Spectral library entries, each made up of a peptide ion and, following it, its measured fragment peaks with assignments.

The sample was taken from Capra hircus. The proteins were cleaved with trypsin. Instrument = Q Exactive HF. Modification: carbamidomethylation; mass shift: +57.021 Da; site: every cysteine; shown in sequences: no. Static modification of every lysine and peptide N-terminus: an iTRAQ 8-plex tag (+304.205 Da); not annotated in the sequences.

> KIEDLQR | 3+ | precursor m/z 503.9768
(175.119 100.0) y1
(201.182 89.2)
(416.262 80.9) y3
(203.183 71.3)
(369.256 69.0) b1^2
(110.071 64.2)
(153.108 49.0)
(547.833 42.9) b4^2
(219.193 42.6)
(147.109 40.0)
(773.409 39.8) y6
(205.190 36.8)
(159.104 34.2)
(221.195 33.8)
(145.101 32.7)
(451.317 29.0)
(305.210 28.6)
(141.091 28.2)
(531.289 28.1) y4
(901.515 27.8)
(163.112 27.3)
(603.359 25.8)
(136.076 23.7)
(181.619 23.5)
(102.055 22.1) E immonium
(1205.711 21.6)
(397.769 19.4)
(660.334 19.2) y5
(157.097 18.8)
(139.087 17.2)
(227.412 17.2)
(783.396 17.0)
(158.093 16.9) y1-NH3
(101.071 16.9) Q immonium
(223.201 16.6)
(165.117 16.4)
(335.150 15.1)
(675.419 14.9)
(323.218 14.8)
(458.199 14.7)
(425.792 14.4)
(279.195 14.2)
(322.237 14.2)
(133.043 14.1)
(645.867 13.6)
(454.789 13.5)
(1059.620 12.4)
(112.087 12.4) R-NH3 immonium
(790.459 12.3)
(425.300 12.1)
(269.126 11.9)
(141.104 11.1)
(129.102 11.1)
(149.117 11.1)
(641.268 11.0)
(426.230 10.7)
(585.828 10.1)
(774.424 9.9)
(268.139 9.7)
(1057.608 9.4)
(303.180 9.3) y2
(286.153 9.3) y2-NH3
(362.227 9.1)
(490.318 9.0) b3^2
Conf.: almost certain, 99%

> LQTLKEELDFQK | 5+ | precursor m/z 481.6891
(153.108 100.0)
(451.315 78.9) y1
(418.294 73.1) b1
(305.209 55.6) intact tag
(101.071 53.2) Q immonium
(201.182 50.0)
(562.348 46.7) y2-NH3
(219.193 40.6)
(145.100 33.6)
(147.109 28.0)
(546.352 26.2) b2
(102.055 25.5) E immonium
(187.145 25.2)
(203.184 23.1)
(221.195 19.8)
(691.391 17.4) KEE internal
(629.392 17.1) b3-H2O
(647.403 16.7) b3
(461.297 15.9)
(235.107 15.6)
(388.283 14.9)
(215.141 14.7)
(141.091 13.5)
(143.105 13.5)
(259.091 13.4)
(357.742 13.0)
(281.185 11.9)
(579.368 11.4) y2
(163.111 11.4)
(919.504 11.1)
(596.897 10.6) b5^2
(165.102 10.2)
(212.104 9.5)
(141.103 9.0)
(390.299 8.7) a1
(561.356 8.4)
(349.228 8.3)
(139.086 8.1)
(225.124 7.9)
(362.230 7.7)
(702.401 7.6)
(726.446 7.5) y3
(630.383 7.2) b3-NH3
(315.201 7.1)
(209.650 6.7)
(344.163 6.7)
(129.103 6.5)
(231.098 6.1)
(281.679 6.1) y2-NH3^2
(229.119 6.1)
(841.474 6.1) y4
(205.191 5.9)
(804.468 5.9) LKEE internal
(165.118 5.9)
(159.105 5.8)
(273.680 5.8)
(564.406 5.8)
(197.127 5.8)
(263.103 5.7)
(129.066 5.7)
(661.411 5.5) b6^2
(417.293 5.5)
(241.083 5.5)
(304.224 5.3)
Conf.: almost certain, 99%

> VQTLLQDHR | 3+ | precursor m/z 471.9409
(312.178 100.0) y2
(404.277 70.8) b1
(153.108 52.2)
(175.119 45.8) y1
(101.071 41.9) Q immonium
(110.071 34.5) H immonium
(532.335 29.4) b2
(668.347 28.5) y5
(305.211 23.9) intact tag
(615.376 15.1) b3-H2O
(555.261 14.4) y4
(633.389 13.3) b3
(145.100 12.1)
(147.109 11.6)
(158.093 10.1) y1-NH3
(444.265 9.5)
(376.283 9.2) a1
(395.738 9.1)
(274.687 8.7)
(201.181 8.5)
(339.198 8.5)
(141.093 8.1)
(882.481 8.0) y7
(219.194 7.8)
(294.168 7.8) y2-H2O
(295.152 7.2) y2-NH3
(427.208 7.1) y3
(187.145 6.9)
(252.145 6.6)
(781.431 6.2) y6
(451.316 6.1)
(202.643 6.1)
(589.364 6.0)
(102.055 5.8)
(418.294 5.8)
(421.303 5.8)
(212.104 5.3)
(191.106 5.2)
(616.365 5.2) b3-NH3
(291.141 5.0)
(253.094 4.9) DH internal
(304.225 4.6)
(227.436 4.4)
(403.281 4.4)
(155.094 4.4)
(538.243 4.3) y4-NH3
(305.138 4.2)
(790.480 4.1)
(266.673 4.1)
(143.103 4.0)
(227.413 3.8)
(278.125 3.8)
(501.306 3.8)
(163.111 3.7)
(605.384 3.7) a3
(139.087 3.7)
(308.189 3.7)
(345.131 3.6)
(171.234 3.6)
(651.329 3.6) y5-NH3
(364.127 3.4)
(269.624 3.3) y4-NH3^2
(185.092 3.3)
(278.179 3.2)
Conf.: almost certain, 99%